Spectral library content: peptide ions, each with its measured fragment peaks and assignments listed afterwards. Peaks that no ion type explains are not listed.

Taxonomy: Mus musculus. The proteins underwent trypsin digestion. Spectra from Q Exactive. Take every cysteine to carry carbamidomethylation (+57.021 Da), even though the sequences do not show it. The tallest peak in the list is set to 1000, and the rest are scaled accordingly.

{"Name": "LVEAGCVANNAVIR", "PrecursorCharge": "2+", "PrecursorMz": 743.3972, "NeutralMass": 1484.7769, "peaks": [[129.066, 39, "internal-AG"], [133.044, 123, "imm(C(cam))"], [143.119, 46, "internal-VA-CO"], [171.114, 38, "internal-VA"], [173.093, 79, "internal-EA-CO"], [175.119, 462, "y1"], [183.076, 59, "internal-EA-H2O"], [185.165, 1000, "a2"], [201.087, 41, "internal-EA"], [201.124, 56, "internal-VE-CO"], [213.160, 636, "b2"], [229.119, 58, "internal-VE"], [288.204, 158, "y2"], [342.203, 222, "b3"], [572.353, 64, "y5"], [686.401, 219, "y6"], [757.431, 593, "y7"], [856.497, 334, "y8"], [1016.528, 144, "y9"], [1073.559, 513, "y10"], [1144.588, 310, "y11"], [1256.615, 54, "y12-NH3"], [1273.638, 305, "y12"]]}
Confidence: 99%

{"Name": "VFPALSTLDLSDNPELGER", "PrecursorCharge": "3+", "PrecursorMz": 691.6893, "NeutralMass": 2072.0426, "peaks": [[169.098, 446, "internal-PA"], [173.129, 59, "internal-LS-CO"], [175.119, 289, "y1"], [199.108, 114, "internal-PE-CO"], [201.124, 208, "internal-LS"], [212.103, 136, "internal-NP"], [215.139, 96, "internal-TL"], [219.150, 510, "a2"], [227.103, 188, "internal-PE"], [229.119, 105, "y4-NH3^2"], [247.144, 180, "b2"], [282.182, 295, "internal-PAL"], [304.162, 91, "y2"], [350.686, 330, "y6^2"], [361.184, 325, "y3"], [417.199, 92, "internal-STLD"], [474.268, 394, "y4"], [585.300, 118, "y5-H2O"], [603.308, 208, "y5"], [700.362, 1000, "y6"], [814.403, 398, "y7"], [929.431, 249, "y8"], [1016.469, 346, "y9"], [1129.553, 148, "y10"], [1244.559, 170, "y11"], [1545.755, 55, "y14"]]}
Confidence: 99%

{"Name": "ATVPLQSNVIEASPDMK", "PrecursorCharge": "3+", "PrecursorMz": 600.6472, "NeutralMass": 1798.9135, "peaks": [[129.103, 636, "y1-H2O"], [130.086, 199, "y1-NH3"], [147.113, 378, "y1"], [155.082, 368, "b2-H2O"], [173.092, 276, "b2"], [254.150, 532, "b3-H2O"], [278.154, 703, "y2"], [300.119, 226, "internal-SPD"], [339.203, 645, "internal-PLQ"], [341.219, 77, "a4"], [344.129, 184, "internal-PDM"], [369.215, 72, "b4"], [393.181, 72, "y3"], [426.236, 84, "internal-PLQS"], [490.235, 1000, "y4"], [540.276, 295, "internal-PLQSN"], [577.263, 454, "y5"], [639.345, 587, "internal-PLQSNV"], [648.301, 456, "y6"], [759.335, 232, "y7-H2O"], [777.343, 876, "y7"], [890.428, 466, "y8"]]}
Confidence: 99%

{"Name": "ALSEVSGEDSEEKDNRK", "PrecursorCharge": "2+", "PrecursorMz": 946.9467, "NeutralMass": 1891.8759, "peaks": [[157.134, 358, "a2"], [185.128, 499, "b2"], [217.082, 381, "internal-SE"], [254.151, 137, "b3-H2O"], [272.160, 333, "b3"], [316.150, 102, "internal-SEV"], [373.209, 118, "a4"], [383.194, 512, "b4-H2O"], [401.203, 466, "b4"], [417.258, 1000, "y3"], [532.279, 127, "y4"], [697.310, 473, "y12^2"], [746.843, 141, "y13^2"], [854.887, 412, "y15^2"], [938.438, 162, "precursor-NH3^2"], [1005.499, 462, "y8"], [1120.530, 343, "y9"], [1306.584, 357, "y11"], [1393.627, 856, "y12"], [1492.694, 344, "y13"]]}
Confidence: 99%